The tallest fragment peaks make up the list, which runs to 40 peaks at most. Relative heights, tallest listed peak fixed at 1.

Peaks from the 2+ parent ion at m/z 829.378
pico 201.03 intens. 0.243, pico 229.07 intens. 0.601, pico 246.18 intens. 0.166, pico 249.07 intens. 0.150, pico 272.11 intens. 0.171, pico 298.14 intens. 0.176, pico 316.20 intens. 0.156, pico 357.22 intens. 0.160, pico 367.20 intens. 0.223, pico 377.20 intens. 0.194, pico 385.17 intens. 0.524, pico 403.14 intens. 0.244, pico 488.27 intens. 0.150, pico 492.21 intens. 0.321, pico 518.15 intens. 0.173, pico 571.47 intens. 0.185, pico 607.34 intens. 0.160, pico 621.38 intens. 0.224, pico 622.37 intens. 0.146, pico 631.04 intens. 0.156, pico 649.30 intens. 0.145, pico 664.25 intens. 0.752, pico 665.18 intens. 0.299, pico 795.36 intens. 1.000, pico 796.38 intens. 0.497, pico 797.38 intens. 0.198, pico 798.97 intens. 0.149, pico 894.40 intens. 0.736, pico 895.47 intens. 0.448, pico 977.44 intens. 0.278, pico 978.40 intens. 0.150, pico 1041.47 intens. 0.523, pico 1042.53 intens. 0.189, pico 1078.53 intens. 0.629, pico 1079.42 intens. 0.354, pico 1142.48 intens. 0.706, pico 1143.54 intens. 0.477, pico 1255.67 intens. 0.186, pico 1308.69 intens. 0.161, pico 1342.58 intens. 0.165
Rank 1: IDSSLTM(+15.99)VMGDDMVK
Match probability: 99%
Other contenders: -
Mods: oxidation on M7; Backbone bonds with an ion: 12 of 14; Specificity: one end was not made by the enzyme; Order taken from the database: I1-D2, V14-K15
Fragment ions:
201.03 → a2
229.07 → b2
246.18 → y2
298.14 → b3-H2O
316.20 → b3
377.20 → y3
385.17 → b4-H2O
403.14 → b4
488.27 → a5
492.21 → y4
607.34 → y5
664.25 → y6
665.18 → y6 isotope
795.36 → y7
796.38 → y7 isotope
894.40 → y8
895.47 → y8 isotope
1041.47 → y9
1042.53 → y9 isotope
1142.48 → y10
1143.54 → y10 isotope
1255.67 → y11
1342.58 → y12

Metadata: Sample source (organism): Arabidopsis thaliana. Cleaved with trypsin. Fragment spectra were generated by HCD and measured on Orbitrap Fusion. Fragment tolerance: 0.5 m/z.